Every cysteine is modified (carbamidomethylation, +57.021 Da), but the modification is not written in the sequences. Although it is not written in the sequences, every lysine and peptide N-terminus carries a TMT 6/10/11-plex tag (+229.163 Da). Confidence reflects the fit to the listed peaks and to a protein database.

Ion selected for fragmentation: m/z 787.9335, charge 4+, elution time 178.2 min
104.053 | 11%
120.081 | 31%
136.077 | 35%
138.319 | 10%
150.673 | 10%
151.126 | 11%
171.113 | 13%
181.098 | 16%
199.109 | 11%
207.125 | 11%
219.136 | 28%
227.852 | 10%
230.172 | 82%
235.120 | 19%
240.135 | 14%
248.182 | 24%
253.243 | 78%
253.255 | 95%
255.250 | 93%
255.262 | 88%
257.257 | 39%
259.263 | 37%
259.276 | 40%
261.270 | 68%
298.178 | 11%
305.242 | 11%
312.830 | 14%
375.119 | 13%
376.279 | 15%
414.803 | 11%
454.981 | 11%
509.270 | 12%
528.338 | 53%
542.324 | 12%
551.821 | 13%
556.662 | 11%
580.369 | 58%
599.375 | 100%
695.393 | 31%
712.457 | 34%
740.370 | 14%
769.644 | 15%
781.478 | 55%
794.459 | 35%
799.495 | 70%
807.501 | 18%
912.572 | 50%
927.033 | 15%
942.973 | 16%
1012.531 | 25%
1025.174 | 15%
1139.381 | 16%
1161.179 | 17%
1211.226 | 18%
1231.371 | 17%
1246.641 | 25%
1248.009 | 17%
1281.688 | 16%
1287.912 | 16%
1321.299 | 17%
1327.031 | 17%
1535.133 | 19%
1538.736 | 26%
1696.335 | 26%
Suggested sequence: NIAALSLMIGYPTVASAPHSMVN[Deamidated]GFK - 90%
Molecular formula: C137[13C]8H232N32[15N]2O39S2 | Error: +5.8 ppm | Intensity explained: 39% | Bonds covered: 11 of 25 | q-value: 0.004 | Order not shown by the fragments: N1-A3, M8-A17, P18-H19, S20-M21, G24-F25
Assignments: 599.38 b4 | 230.17 intact tag | 799.50 b6 | 580.37 y3 | 781.48 b6-H2O | 528.34 b3 | 912.57 b7 | 794.46 y5 | 136.08 Imm-Y | 712.46 b5 | 120.08 Imm-F | 695.39 y4 | 1246.64 y9 | 1012.53 y7 | 376.28 y1 | 298.18 int PTV | 104.05 Imm-M

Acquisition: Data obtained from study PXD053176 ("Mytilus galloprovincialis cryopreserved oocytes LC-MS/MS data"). The sample material stems from Mytilus galloprovincialis. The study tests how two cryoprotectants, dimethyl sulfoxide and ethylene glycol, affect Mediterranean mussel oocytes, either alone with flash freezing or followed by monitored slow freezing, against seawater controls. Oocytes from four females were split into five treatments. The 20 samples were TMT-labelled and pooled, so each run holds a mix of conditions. Protein extraction, acetone precipitation, TCEP reduction, iodoacetamide alkylation, trypsin digestion, TMT10plex labelling, multiplexing and pre-fractionation into 8 fractions; LC-ESI-MS/MS on an LTQ Orbitrap Elite. Sample details: material: oocytes; multiplexed conditions: seawater control, DMSO 1.5 M, ethylene glycol 1.5 M, each cryoprotectant with flash freezing or monitored slow freezing; fraction: 8. Protease: trypsin. Analysis was carried out on LTQ Orbitrap Elite.